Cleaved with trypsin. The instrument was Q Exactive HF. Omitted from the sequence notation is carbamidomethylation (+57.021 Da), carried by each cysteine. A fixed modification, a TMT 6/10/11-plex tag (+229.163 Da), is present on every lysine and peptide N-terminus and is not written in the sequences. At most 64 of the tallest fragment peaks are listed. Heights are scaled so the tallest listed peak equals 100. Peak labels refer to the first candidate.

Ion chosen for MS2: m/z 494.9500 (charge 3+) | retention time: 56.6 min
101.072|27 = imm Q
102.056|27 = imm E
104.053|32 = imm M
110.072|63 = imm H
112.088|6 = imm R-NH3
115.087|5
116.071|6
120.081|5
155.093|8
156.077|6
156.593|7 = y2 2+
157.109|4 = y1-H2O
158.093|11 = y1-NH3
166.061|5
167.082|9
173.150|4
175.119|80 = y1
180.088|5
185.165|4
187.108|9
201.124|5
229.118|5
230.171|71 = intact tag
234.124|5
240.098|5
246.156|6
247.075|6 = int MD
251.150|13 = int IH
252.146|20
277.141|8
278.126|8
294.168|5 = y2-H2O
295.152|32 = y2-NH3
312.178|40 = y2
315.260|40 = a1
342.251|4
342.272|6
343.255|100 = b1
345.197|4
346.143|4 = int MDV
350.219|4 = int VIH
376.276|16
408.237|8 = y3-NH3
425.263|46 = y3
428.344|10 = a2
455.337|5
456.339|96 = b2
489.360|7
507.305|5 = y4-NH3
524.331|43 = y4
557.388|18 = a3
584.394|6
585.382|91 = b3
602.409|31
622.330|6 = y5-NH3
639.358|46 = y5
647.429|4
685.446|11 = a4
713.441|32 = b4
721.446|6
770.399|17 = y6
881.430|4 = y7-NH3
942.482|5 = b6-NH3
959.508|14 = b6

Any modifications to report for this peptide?
The answer is no.

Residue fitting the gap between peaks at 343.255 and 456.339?
The observed gap, 113.084, agrees with the residue mass of leucine or isoleucine (L/I), 113.084.

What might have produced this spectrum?
ILEQMDVIHR
Confidence: firm, 99%
Alternative assignments: nothing close

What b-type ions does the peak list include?
b1, b2, b3, b4 and b6.

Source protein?
Dipeptidase 1 (Dpep1, P31428), residues 98 to 107.

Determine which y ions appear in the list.
y1, y2, y3, y4, y5 and y6.

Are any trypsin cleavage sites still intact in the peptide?
There are none.